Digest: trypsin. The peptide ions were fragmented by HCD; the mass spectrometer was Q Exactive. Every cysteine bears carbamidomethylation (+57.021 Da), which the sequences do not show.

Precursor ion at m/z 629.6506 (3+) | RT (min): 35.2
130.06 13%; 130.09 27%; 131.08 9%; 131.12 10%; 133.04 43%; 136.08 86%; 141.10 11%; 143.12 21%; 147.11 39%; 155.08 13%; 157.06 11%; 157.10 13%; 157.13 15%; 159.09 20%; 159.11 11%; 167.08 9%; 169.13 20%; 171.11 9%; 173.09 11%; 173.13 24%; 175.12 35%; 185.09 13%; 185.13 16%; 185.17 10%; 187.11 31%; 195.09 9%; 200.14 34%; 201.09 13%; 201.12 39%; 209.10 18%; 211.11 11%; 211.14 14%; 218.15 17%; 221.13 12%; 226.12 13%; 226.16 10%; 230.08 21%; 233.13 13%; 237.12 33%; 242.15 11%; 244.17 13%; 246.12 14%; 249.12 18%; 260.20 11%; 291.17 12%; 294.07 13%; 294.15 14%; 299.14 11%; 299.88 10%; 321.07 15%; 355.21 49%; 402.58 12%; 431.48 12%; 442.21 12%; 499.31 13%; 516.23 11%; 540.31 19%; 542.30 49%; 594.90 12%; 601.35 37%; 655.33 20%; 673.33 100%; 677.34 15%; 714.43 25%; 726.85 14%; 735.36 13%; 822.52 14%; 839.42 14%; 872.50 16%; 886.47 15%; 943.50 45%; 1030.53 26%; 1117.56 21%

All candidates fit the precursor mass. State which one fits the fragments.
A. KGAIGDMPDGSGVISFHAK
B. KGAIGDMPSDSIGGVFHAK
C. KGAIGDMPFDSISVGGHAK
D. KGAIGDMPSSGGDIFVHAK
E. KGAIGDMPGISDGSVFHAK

KGAIGDMPSSGGDIFVHAK, option D. Ion types: b and y; matched: 6 for A, 8 for B, 6 for C, 11 for D and 7 for E.

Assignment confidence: 99%
Annotation: y1-NH3 = 130.09, y1 = 147.11, y2-H2O = 200.14, y2-NH3 = 201.12, y2 = 218.15, internal-GGD = 230.08, internal-GAI = 242.15, y3 = 355.21, b6 = 542.30, y5 = 601.35, b7 = 673.33, y6 = 714.43, y8 = 886.47, y9 = 943.50, y10 = 1030.53, y11 = 1117.56